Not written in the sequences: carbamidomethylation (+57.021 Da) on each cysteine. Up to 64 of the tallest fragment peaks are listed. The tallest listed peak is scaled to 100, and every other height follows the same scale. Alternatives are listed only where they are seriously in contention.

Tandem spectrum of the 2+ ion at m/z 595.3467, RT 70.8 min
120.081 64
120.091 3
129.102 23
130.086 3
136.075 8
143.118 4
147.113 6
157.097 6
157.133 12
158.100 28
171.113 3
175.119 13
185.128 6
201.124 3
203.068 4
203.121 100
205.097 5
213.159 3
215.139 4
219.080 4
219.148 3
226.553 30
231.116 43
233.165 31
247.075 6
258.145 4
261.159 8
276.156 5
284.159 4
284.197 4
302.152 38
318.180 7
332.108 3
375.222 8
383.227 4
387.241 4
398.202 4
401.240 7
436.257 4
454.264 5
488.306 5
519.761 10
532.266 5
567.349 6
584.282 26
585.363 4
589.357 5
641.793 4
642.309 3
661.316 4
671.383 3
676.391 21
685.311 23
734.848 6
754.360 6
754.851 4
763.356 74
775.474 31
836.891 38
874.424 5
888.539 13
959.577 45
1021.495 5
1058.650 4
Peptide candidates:
1. MVAIVSTLVEK (high)
Mods: none
Molecular formula: C53H96N12O16S
Calculated monoisotopic mass: 1188.6788 Da
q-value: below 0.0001
Source protein: S-layer protein (Ferpe_0956, H9UC23)
Taxon: Fervidobacterium pennivorans
Neutral mass: 1188.679 Da
Residues whose order the peaks leave open: I4-V5
Assignments: 147.113 [y1]; 276.156 [y2]; 375.222 [y3]; 488.306 [y4]; 589.357 [y5]; 676.391 [y6]; 888.539 [y8]; 959.577 [y9]; 1058.650 [y10]; 231.116 [b2]; 302.152 [b3]; 129.102 [y1-H2O]; 130.086 [y1-NH3]; 258.145 [y2-H2O]; 436.257 [y8-NH3^2]; 203.121 [a2]; 284.197 [int. VAI]; 401.240 [int. IVST]

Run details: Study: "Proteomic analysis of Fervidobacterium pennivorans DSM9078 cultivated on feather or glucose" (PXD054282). Species of origin: Fervidobacterium pennivorans DSM 9078. The sample was digested using trypsin. Analysis was carried out on Orbitrap Exploris 480.